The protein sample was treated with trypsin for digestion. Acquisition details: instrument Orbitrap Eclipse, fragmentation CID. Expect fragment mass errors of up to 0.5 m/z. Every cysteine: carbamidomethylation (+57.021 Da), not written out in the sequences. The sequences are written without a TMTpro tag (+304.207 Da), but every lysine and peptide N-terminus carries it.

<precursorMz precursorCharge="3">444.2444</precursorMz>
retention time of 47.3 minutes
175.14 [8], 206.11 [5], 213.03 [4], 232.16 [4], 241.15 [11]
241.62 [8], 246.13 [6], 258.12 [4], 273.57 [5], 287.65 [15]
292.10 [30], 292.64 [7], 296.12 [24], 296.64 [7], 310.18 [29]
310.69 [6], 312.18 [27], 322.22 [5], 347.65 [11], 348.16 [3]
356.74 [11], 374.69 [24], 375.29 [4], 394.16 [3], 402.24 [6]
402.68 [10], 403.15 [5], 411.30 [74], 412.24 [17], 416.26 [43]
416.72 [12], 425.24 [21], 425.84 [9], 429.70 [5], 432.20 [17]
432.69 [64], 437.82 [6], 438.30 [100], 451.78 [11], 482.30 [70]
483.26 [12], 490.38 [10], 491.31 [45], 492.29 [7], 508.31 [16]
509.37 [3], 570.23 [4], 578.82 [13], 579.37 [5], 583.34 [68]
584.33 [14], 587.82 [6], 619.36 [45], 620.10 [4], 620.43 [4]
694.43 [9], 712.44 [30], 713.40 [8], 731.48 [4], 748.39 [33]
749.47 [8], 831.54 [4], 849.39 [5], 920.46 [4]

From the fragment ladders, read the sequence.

The 3+ precursor ion, m/z 444.2444, has neutral mass 1329.711 Da.

y ions: C-terminus first, starting mass water plus a proton (19.018):
y1 175.14: +156.12 = R
y2 312.18: +137.04 = H
y3 411.30: +99.12 = V
y4 482.30: +71.00 = A
y5 583.34: +101.04 = T
y6 712.44: +129.10 = E
From the last y ion up to MH+: 618.28 = a mass that would fit Q + W, after taking off the terminal +304.21

For the b series, read from the N-terminus and start from a proton (1.007):
b1 491.31: +490.30 = W with the terminal +304.21
b2 619.36: +128.05 = Q
b3 748.39: +129.03 = E
b4 849.39: +101.00 = T
b5 920.46: +71.07 = A
From the end of the b ladder to the whole peptide (MH+, less water): 392.25 = a gap (residues unknown)

We match the spectrum to WQETAVHR, calculated mass 1329.711 Da.

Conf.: very high
Assigned peaks:
175.14: y1
312.18: y2
411.30: y3
206.11: y3 2+
482.30: y4
241.62: y4 2+
583.34: y5
292.10: y5 2+
712.44: y6
356.74: y6 2+
491.31: b1
619.36: b2
310.18: b2 2+
748.39: b3
374.69: b3 2+
849.39: b4
425.24: b4 2+
920.46: b5
578.82: b7 2+
347.65: y6-H2O 2+
831.54: b4-H2O
416.26: b4-H2O 2+
451.78: b5-H2O 2+
438.30: prec-H2O 3+
412.24: y3 isotope
483.26: y4 isotope
492.29: b1 isotope
584.33: y5 isotope
713.40: y6 isotope
749.47: b3 isotope